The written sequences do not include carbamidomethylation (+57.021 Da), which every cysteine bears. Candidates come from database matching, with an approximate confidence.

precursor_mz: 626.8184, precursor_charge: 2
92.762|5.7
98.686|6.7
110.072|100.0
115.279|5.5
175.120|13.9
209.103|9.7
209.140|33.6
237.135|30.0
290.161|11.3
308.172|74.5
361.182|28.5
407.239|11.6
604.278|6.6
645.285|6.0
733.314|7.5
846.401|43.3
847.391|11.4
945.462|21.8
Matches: {"VAHVIEQDGER": 0.99}
Chemical formula: C52H85N17O19
Calculated monoisotopic mass: 1251.6208 Da
Error: +1.2 ppm
Bonds covered: 6 of 10
Taxon: Sordaria macrospora
Observed mass: 1251.622 Da
Fragment assignments: 110.072 immonium H | 308.172 b3 | 846.401 y7 | 209.140 HV-CO internal | 237.135 HV internal | 361.182 y3 | 945.462 y8 | 175.120 y1 | 407.239 b4 | 290.161 b3-H2O | 209.103 AH internal | 733.314 y6 | 604.278 y5

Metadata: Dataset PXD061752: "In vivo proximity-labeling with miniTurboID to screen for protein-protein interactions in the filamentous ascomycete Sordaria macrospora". Biological source: Sordaria macrospora. The sample: material: mycelium, biotin affinity-enriched proteins; medium: Biomalt maize medium. The enzyme used for digestion was trypsin. Measurements were performed with Q Exactive HF as the instrument. Fragment m/z values are singly charged equivalents where a charge could be assigned, and as recorded otherwise.